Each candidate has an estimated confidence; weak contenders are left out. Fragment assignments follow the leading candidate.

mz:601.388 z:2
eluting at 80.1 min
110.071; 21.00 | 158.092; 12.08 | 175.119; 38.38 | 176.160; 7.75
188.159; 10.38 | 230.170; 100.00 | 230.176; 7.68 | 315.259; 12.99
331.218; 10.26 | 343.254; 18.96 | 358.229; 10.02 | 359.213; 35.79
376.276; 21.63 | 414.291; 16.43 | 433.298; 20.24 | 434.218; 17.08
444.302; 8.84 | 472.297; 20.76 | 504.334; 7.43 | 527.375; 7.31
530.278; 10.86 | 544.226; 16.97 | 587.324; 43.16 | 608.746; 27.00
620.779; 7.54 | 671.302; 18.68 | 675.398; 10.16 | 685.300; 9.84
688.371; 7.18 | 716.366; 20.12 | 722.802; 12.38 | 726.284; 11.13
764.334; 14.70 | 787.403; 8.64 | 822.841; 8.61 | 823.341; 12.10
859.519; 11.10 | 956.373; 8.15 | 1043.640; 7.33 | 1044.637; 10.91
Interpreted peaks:
376.28: y(1) +K[TMT6plex]
433.30: y(2) +G
675.40: y(4) +NQ
859.52: y(6) +AL
343.25: b(1) +[TMT6plex]-L
414.29: b(2) +A
527.38: b(3) +L
315.26: a(1)
230.17: cleaved tag
ID: [TMT6plex]-LALNQGK[TMT6plex] (firm)
Molecular formula: C48[13C]8H98N12[15N]2O14; Monoisotopic mass: 1200.7596 Da; Share of listed intensity explained: 32%; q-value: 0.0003; Precursor neutral mass: 1200.761 Da; Order not fixed by the main ion series: N4-Q5

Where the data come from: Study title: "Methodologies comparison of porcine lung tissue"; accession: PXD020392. The material is from Sus scrofa domesticus. Sample conditions: material: lung tissue; tmt mix: control and hydrogen sulfide inhalation lung samples; fraction: fraction 4. The peptides result from digestion with trypsin. For these measurements the instrument was Orbitrap Fusion Lumos and fragmentation was done by HCD.